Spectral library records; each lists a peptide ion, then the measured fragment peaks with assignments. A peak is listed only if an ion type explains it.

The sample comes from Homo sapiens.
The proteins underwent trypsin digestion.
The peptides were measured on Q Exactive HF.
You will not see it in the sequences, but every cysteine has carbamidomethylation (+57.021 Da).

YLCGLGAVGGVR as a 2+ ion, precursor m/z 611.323
86.097|60 (imm. L/I),133.043|37 (imm. C(cam)),136.076|100 (imm. Y),175.119|16 (y1),218.060|14 (internal-CG),249.160|68 (a2),277.154|21 (b2),331.144|19 (internal-LCG),388.231|15 (y4),437.186|6 (b3)
487.299|13 (y5),558.339|8 (y6),615.357|63 (y7),728.442|14 (y8),785.463|49 (y9),945.494|63 (y10)
P(correct): 99%

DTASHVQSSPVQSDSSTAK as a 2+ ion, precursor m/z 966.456
147.113|37 (y1),199.072|13 (b2-H2O),218.150|35 (y2),225.099|27 (internal-SH),237.134|15 (internal-HV),270.107|10 (b3-H2O),319.197|21 (y3),324.167|10 (internal-SHV),325.186|13 (internal-PVQ),406.229|15 (y4)
484.214|42 (a5),493.263|58 (y5),494.201|51 (b5-H2O),512.211|100 (b5),583.284|33 (a6),593.268|13 (b6-H2O),608.289|26 (y6),611.280|100 (b6),695.320|29 (y7),739.334|49 (b7)
823.382|30 (y8),826.375|25 (b8),895.393|30 (b9-H2O),913.401|30 (b9),957.948|9 (precursor-NH3++),1019.501|78 (y10),1106.535|46 (y11),1109.522|23 (b11),1193.563|49 (y12),1304.600|48 (y13-NH3)
1321.612|51 (y13),1420.690|35 (y14)
P(correct): 99%

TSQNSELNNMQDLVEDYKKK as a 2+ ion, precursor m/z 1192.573
243.108|9 (internal-QN),257.197|11 (y2-H2O),275.208|23 (y2),403.303|13 (y3),431.188|11 (b4),518.220|14 (b5),566.366|47 (y4),629.253|14 (b6-H2O),647.265|11 (b6),681.393|30 (y5)
742.334|9 (b7-H2O),760.345|8 (b7),810.436|38 (y6),909.509|23 (y7),988.438|8 (b9),1022.588|33 (y8),1025.982|9 (y17-NH3++),1034.506|18 (y17++),1090.017|14 (y18-NH3++),1098.538|10 (y18++)
1119.478|13 (b10),1137.614|20 (y9),1183.581|32 (precursor-H2O++),1184.064|100 (precursor-NH3++),1265.675|21 (y10),1362.564|9 (b12),1396.716|20 (y11),1510.761|26 (y12),1607.774|9 (y13-NH3),1624.805|47 (y13)
1737.887|34 (y14),1866.917|11 (y15),1953.962|10 (y16)
P(correct): 99%